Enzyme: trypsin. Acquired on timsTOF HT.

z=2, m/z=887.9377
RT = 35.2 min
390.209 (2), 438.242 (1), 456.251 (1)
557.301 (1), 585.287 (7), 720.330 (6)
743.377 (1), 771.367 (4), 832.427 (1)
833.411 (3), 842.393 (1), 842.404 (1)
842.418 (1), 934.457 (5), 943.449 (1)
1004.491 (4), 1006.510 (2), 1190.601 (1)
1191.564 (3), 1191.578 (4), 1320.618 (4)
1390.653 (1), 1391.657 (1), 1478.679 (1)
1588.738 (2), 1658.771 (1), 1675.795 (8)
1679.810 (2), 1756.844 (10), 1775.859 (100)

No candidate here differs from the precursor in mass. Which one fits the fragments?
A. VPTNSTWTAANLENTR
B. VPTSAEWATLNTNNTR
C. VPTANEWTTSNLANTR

B: VPTSAEWATLNTNNTR.

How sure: 99%
Explained peaks: 390.209 -> y3 +NTR; 832.427 -> y7; 1190.601 -> y10 +WAT; 1675.795 -> y15; 585.287 -> b6; 771.367 -> b7 +W; 842.404 -> b8 +A; 943.449 -> b9 +T; 1658.771 -> y15-NH3